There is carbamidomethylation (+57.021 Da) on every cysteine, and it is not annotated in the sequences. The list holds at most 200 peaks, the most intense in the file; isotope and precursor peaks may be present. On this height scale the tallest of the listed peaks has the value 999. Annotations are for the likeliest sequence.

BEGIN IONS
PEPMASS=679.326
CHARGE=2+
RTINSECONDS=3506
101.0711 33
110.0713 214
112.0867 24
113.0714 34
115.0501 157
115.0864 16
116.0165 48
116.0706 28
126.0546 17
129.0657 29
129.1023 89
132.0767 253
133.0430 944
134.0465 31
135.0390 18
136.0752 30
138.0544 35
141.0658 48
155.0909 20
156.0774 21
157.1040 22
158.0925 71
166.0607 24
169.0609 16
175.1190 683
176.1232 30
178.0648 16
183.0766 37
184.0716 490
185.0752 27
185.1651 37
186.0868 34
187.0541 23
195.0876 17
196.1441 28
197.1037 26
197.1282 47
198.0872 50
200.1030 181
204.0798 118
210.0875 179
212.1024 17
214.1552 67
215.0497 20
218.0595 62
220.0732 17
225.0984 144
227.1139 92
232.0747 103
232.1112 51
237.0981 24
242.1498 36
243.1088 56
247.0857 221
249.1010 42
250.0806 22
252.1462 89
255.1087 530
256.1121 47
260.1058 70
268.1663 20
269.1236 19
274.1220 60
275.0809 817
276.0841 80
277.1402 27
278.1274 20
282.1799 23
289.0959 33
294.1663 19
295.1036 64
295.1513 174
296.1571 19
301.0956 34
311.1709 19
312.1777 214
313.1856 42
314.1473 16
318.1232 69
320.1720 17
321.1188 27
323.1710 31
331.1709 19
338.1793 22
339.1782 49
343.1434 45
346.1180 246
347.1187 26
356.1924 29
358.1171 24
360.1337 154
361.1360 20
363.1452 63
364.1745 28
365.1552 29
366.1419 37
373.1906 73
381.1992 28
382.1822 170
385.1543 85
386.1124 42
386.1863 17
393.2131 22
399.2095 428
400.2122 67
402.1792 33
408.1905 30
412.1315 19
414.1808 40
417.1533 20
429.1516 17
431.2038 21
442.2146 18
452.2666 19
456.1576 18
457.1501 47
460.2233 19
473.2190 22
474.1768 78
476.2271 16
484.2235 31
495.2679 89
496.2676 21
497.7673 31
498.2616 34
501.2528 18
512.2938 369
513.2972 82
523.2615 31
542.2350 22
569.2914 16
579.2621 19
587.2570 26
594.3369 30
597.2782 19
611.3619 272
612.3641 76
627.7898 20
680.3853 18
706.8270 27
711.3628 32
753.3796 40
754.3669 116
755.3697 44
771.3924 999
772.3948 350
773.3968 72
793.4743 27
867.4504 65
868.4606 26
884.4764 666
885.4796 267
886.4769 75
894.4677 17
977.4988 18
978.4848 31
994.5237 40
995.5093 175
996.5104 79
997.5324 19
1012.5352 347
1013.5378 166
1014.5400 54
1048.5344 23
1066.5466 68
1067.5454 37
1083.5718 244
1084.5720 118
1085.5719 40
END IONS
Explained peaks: 175.1190 (y1 +R), 312.1777 (y2 +H), 399.2095 (y3 +S), 512.2938 (y4 +L), 611.3619 (y5 +V), 771.3924 (y6 +C), 884.4764 (y7 +I), 1012.5352 (y8 +Q), 1083.5718 (y9 +A), 115.0501 (b2 +GG), 275.0809 (b3 +C), 346.1180 (b4 +A), 474.1768 (b5 +Q), 587.2570 (b6 +I), 158.0925 (y1-NH3), 294.1663 (y2-H2O), 295.1513 (y2-NH3), 381.1992 (y3-H2O), 382.1822 (y3-NH3), 495.2679 (y4-NH3), 594.3369 (y5-NH3), 753.3796 (y6-H2O), 754.3669 (y6-NH3), 867.4504 (y7-NH3), 994.5237 (y8-H2O), 995.5093 (y8-NH3), 497.7673 (y8-H2O²⁺), 498.2616 (y8-NH3²⁺), 1066.5466 (y9-NH3), 457.1501 (b5-NH3), 247.0857 (a3), 318.1232 (a4), 197.1037 (int(SH-CO)), 200.1030 (int(AQ)), 204.0798 (int(CA-CO)), 214.1552 (int(QI-CO)), 218.0595 (int(GC)), 225.0984 (int(SH)), 232.0747 (int(CA)), 232.1112 (int(CV-CO)), 242.1498 (int(QI)), 260.1058 (int(CV)), 274.1220 (int(IC)), 289.0959 (int(GCA)), 313.1856 (int(AQI)), 320.1720 (int(LSH-H2O)), 338.1793 (int(LSH)), 360.1337 (int(CAQ)), 373.1906 (int(ICV)), 402.1792 (int(QIC)), 417.1533 (int(GCAQ)), 460.2233 (int(CVLS)), 473.2190 (int(CAQI)), 101.0711 (Q immonium), 110.0713 (H immonium), 112.0867 (R-NH3 immonium), 133.0430 (C(cam) immonium), 134.0465 (C(cam) immonium+i), 176.1232 (y1+i), 276.0841 (b3+i), 296.1571 (y2-NH3+i), 347.1187 (b4+i), 361.1360 (int(CAQ)+i), 400.2122 (y3+i), 496.2676 (y4-NH3+i), 513.2972 (y4+i), 612.3641 (y5+i), 755.3697 (y6-NH3+i), 772.3948 (y6+i), 773.3968 (y6+2i), 868.4606 (y7-NH3+i), 885.4796 (y7+i), 886.4769 (y7+2i), 996.5104 (y8-NH3+i), 1013.5378 (y8+i), 1014.5400 (y8+2i), 1067.5454 (y9-NH3+i), 1084.5720 (y9+i), 1085.5719 (y9+2i)
Possible sequences: {"GGCAQICVLSHR": "very high"}
PTMs: only the fixed ones
Chemical formula: C54H92N20O17S2
Theoretical neutral mass: 1356.6391 Da
Bond coverage: 10 of 11
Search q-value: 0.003
Protein's organism: Mus musculus
Stretches of unproven order: none

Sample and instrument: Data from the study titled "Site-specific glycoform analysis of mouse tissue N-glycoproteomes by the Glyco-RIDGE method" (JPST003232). Source species: Mus musculus. Conditions of this sample: material: kidney. Enzyme: trypsin. For these measurements the instrument was LTQ Orbitrap Velos.